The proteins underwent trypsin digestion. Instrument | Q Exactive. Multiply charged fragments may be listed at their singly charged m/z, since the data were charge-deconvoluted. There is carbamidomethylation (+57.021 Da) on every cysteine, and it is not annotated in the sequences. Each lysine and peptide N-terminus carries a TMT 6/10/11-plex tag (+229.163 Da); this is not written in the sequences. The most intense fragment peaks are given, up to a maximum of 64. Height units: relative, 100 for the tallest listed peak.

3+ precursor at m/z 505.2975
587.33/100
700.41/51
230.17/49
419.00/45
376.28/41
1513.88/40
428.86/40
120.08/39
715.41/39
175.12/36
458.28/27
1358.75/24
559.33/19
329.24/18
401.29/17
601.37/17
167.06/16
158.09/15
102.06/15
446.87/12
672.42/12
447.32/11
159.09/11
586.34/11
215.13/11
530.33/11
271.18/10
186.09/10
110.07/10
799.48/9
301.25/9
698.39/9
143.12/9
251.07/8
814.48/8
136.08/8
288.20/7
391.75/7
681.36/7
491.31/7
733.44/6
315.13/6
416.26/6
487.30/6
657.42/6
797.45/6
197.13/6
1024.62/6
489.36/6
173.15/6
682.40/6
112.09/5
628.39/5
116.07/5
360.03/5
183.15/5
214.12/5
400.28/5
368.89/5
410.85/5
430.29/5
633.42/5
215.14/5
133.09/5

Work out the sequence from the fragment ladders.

In neutral form, the 3+ precursor at m/z 505.2975 has a mass of 1512.871 Da.

y ladder from the C-terminus, baseline water + proton = 19.018:
y1 175.12: +156.10 = R
y2 288.20: +113.08 = L/I
y3 401.29: +113.09 = L/I
y4 530.33: +129.04 = E
y5 601.37: +71.04 = A
y6 715.41: +114.04 = N
y7 814.48: +99.07 = V
Interval from the last y ion to the full peptide (MH+): 699.40 = a gap (residues unknown)

b series, reading in from the N-terminus, initial value a proton (1.007):
b1 329.24: +328.23 = V with the terminal +229.16
b2 458.28: +129.04 = E
b3 587.33: +129.05 = E
b4 700.41: +113.08 = L/I
b5 799.48: +99.07 = V

VEEIVNAEILR is the matched peptide, and its calculated mass is 1512.871 Da. Telling L from I takes more than these masses.

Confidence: 0.99
Identified fragments: 587.33: b3, 700.41: b4, 230.17: cleaved tag, 1513.88: parent, 715.41: y6, 175.12: y1, 458.28: b2, 559.33: a3, 329.24: b1, 401.29: y3, 601.37: y5, 158.09: y1-NH3, 102.06: immonium E, 672.42: a4, 530.33: y4, 271.18: y2-NH3, 186.09: int NA, 799.48: b5, 301.25: a1, 698.39: y6-NH3, 814.48: y7, 288.20: y2, 315.13: int NAE, 797.45: y7-NH3, 682.40: b4-H2O, 112.09: immonium R-NH3, 214.12: int VN, 430.29: a2